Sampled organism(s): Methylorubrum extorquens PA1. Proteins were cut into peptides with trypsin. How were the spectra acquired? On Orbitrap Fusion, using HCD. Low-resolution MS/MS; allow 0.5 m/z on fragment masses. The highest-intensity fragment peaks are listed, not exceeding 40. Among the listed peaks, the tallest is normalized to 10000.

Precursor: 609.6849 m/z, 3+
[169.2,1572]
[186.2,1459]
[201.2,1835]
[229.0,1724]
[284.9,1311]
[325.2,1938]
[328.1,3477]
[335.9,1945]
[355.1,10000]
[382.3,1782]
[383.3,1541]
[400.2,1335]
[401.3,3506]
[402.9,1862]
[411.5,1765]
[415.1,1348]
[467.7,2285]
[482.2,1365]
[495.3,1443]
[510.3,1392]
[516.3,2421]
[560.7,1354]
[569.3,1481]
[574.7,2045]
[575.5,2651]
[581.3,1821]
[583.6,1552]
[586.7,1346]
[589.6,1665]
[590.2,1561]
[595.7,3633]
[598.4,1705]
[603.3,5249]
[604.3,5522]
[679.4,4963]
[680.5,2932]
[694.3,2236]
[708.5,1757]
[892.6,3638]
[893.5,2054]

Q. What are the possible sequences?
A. IDVLPVQGINVYDILR (99%)

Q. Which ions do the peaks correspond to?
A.
y3	401.3
y4	516.3
y5	679.4
y7	892.6
y10 2+	595.7
y12 2+	694.3
b2	229.0
b3	328.1
b11 2+	574.7
b8-H2O 2+	402.9
y3 2+ or a2	201.2
y7 13C	893.5